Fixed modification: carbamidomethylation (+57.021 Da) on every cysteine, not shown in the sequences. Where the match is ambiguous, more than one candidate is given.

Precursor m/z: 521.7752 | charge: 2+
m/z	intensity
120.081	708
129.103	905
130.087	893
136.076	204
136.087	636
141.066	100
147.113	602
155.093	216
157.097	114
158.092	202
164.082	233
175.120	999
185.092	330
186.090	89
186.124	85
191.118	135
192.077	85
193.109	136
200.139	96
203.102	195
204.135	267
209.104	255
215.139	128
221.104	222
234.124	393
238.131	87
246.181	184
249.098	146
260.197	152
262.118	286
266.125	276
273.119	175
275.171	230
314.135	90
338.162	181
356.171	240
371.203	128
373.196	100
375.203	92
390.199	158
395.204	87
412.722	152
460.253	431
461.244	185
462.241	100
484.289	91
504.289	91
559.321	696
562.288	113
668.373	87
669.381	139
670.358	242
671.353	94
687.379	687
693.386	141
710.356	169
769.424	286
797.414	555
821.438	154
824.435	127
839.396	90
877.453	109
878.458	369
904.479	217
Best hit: FAHQVGIDR [firm]
Modifications: none
Monoisotopic mass: 1041.5356 Da
Precursor error: +0.3 ppm
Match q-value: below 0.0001
Protein's organism: Proteus mirabilis
Neutral mass: 1041.536 Da
Annotation: y1 175.120, y4 460.253, y5 559.321, y6 687.379, y7 824.435, y7 2+ 412.722, b3 356.171, y1-NH3 158.092, y2-NH3 273.119, y6-NH3 670.358, y8-H2O 877.453, y8-NH3 878.458, b3-H2O 338.162, a2 191.118, Imm-F 120.081
Apparently also in the isolation window: VDRLPSEVK (2+, m/z 521.80): y1 147.113, y2 246.181, b3 371.203, b4 484.289, b6 668.373, b7 797.414

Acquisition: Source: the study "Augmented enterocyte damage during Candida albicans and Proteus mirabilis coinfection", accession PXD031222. Species listed for the study: Candida albicans and Proteus mirabilis HI4320. The sample: strain: HI4320; medium: KBM cell culture medium; treatment: none (unconditioned medium); time: 5 h. For digestion, trypsin was used. Instrument used: Q Exactive HF.